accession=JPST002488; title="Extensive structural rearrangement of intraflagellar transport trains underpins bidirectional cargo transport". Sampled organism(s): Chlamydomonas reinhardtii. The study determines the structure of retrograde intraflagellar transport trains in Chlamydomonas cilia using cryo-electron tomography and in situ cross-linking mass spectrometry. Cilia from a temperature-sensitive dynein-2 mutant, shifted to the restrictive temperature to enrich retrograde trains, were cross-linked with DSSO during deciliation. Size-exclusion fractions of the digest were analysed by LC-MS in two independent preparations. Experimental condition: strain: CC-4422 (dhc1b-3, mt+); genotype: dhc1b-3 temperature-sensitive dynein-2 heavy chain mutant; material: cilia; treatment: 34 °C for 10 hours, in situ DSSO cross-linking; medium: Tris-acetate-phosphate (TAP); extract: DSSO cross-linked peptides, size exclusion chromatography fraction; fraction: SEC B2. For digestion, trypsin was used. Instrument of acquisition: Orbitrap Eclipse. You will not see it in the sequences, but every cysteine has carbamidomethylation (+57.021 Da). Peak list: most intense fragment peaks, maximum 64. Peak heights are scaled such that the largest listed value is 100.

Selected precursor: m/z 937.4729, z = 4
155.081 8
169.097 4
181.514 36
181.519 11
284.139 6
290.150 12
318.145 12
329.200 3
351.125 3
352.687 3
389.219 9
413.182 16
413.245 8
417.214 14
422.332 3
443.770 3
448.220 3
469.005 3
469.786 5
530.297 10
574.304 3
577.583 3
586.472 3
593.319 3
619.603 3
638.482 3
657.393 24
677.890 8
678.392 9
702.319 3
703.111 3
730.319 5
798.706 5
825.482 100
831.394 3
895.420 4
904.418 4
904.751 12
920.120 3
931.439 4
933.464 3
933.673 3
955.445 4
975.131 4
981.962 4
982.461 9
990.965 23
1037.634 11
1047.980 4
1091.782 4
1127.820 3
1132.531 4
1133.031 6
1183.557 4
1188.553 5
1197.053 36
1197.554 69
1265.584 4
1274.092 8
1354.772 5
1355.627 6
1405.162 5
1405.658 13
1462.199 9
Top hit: SKTIGTQSDYRENEAQTAPWEPGYVLPAPGALTAK (strong)
PTMs: none
Calculated monoisotopic mass: 3745.8588 Da
Precursor mass error: +1.0 ppm
Matched intensity: 71%
Bond coverage: 9 of 34
Marked peaks:
ion	m/z
int(PG)	155.081
int(AP)	169.097
int(PW)	284.139
int(PGY)	318.145
y7^2	329.200
int(PWE)	413.182
y9^2	413.245
int(PGYV)	417.214
y10^2	469.786
int(PGYVL)	530.297
y7	657.393
y14^2	677.890
y14^2 iso1	678.392
int(PWEPGY)	730.319
y9	825.482
b17^2	955.445
b18-H2O^2	981.962
b18-NH3^2	982.461
b18^2	990.965
y11	1037.634
b20^2	1132.531
b20^2 iso1	1133.031
b21^2	1197.053
b21^2 iso1	1197.554
b23-NH3^2	1265.584
b23^2	1274.092
y14	1354.772
b24^2	1355.627
b25^2	1405.162
b25^2 iso1	1405.658